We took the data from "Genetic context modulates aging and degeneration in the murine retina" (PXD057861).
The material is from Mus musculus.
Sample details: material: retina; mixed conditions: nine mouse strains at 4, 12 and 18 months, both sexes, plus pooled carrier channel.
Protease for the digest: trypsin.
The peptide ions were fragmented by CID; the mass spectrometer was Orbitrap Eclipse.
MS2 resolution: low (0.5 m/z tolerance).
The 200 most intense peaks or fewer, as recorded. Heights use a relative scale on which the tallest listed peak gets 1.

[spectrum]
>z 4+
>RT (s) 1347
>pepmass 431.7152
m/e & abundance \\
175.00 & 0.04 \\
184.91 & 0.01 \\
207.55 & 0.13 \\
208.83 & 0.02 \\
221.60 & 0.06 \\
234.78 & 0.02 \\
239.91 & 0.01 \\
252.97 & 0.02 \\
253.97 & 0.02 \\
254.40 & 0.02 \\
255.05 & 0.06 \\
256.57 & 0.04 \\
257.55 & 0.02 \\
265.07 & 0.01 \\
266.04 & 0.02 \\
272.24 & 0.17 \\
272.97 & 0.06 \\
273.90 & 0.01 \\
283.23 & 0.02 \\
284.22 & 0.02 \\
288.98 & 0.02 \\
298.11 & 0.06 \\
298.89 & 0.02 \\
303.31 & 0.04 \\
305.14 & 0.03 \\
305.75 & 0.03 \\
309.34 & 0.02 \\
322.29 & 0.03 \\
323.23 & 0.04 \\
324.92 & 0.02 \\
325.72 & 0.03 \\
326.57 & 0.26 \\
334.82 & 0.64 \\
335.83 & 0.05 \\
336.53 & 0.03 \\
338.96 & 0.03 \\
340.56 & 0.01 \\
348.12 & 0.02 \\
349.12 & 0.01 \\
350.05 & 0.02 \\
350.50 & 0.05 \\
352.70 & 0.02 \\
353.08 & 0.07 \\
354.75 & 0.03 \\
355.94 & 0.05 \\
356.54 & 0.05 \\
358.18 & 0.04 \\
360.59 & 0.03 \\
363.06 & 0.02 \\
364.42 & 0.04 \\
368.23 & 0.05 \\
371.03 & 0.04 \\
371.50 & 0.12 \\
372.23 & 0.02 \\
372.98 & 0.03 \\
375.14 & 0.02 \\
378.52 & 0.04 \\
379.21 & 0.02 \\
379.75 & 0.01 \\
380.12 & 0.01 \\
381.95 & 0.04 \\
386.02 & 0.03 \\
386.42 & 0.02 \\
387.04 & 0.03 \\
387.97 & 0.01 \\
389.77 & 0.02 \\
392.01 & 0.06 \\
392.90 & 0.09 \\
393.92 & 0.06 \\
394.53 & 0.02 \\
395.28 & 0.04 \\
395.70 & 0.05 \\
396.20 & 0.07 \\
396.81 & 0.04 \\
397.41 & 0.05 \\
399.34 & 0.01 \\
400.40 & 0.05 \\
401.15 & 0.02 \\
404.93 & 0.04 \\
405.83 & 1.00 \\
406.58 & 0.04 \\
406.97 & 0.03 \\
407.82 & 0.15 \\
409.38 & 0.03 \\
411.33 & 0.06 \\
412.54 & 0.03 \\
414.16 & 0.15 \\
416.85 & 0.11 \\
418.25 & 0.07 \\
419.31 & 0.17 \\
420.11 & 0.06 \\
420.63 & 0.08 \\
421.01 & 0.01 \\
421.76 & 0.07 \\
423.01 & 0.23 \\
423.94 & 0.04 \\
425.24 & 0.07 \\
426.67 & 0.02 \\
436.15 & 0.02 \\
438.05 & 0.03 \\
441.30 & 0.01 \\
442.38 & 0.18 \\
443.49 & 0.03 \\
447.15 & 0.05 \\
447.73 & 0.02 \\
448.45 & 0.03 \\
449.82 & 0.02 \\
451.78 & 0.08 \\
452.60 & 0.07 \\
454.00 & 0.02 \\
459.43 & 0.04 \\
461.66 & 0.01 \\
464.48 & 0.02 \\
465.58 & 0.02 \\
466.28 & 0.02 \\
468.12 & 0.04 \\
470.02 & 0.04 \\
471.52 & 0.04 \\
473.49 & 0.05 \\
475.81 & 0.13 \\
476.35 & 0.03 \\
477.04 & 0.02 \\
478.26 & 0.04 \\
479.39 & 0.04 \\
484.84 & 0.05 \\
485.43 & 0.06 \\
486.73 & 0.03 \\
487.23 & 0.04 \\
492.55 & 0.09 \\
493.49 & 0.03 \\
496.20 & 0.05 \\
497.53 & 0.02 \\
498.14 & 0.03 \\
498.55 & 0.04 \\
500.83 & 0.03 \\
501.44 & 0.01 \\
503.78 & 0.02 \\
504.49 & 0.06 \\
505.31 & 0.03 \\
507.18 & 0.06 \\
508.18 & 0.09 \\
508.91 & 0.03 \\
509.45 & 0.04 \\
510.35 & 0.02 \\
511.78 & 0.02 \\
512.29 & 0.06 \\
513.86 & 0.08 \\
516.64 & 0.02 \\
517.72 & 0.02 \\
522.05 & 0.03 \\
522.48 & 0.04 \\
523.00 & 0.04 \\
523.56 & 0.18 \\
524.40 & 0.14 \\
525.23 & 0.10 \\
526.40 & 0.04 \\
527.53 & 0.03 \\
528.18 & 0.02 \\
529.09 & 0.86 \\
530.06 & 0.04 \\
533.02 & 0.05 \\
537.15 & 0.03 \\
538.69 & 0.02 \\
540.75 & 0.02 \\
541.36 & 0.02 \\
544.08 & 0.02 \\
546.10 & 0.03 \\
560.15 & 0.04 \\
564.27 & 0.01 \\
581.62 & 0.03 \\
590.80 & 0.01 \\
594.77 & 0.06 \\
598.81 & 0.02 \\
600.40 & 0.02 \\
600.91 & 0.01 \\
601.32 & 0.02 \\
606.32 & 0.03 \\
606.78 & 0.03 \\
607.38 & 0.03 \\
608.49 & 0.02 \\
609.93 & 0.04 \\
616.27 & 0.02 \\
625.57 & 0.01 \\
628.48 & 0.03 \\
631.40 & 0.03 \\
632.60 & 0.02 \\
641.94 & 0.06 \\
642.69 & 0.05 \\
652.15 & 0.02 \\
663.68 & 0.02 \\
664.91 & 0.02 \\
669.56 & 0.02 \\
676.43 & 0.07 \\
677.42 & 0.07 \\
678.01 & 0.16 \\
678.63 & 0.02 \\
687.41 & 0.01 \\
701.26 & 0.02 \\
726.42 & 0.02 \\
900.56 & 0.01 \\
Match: (tmtpro)-HAYHQDC(cam)HVPR - 0.95
Mass error: -1.0 ppm | From protein: PHD finger protein 1 (Phf1, Q9Z1B8) | Residues whose order the peaks leave open: A2-Y3, H4-D6, P10-R11
Annotation: y2 = 272.24, y3 = 371.50, y4 = 508.18, y5++ = 334.82, b1 = 442.38, b3 = 676.43, b6++ = 529.09, b1 isotope = 443.49